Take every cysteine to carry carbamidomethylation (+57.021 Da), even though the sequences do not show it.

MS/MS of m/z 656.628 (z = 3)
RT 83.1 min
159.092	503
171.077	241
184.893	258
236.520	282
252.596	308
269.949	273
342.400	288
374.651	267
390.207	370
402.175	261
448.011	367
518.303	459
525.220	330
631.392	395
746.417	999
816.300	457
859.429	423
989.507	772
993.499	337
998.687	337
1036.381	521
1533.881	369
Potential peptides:
* HGVCAMCYGWDLSQRK: probable
Formula: C83H126N26O24S3 | Calculated mass: 1966.8600 Da | Share of listed intensity explained: 50% | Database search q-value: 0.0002 | Protein match: DNA-directed RNA polymerase subunit beta' (rpoC, O67763) | Position in protein: 1006-1021 | Species: Aquifex aeolicus | Observed mass: 1966.862 Da
Explained peaks:
  159.092 imm. W
  518.303 y4
  525.220 b5
  631.392 y5
  746.417 y6
  816.300 b7
  989.507 y8
  1036.381 b9

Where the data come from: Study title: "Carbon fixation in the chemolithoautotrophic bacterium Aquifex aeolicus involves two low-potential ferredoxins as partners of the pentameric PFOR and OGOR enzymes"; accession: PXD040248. Origin (species): Aquifex aeolicus. Conditions of this sample: strain: VF5; material: cells; medium: SME mineral medium with H2/CO2 and thiosulfate; time: late exponential phase; extract: soluble fraction. Enzyme used for proteolysis: trypsin. Recorded with HCD fragmentation (instrument: Q Exactive).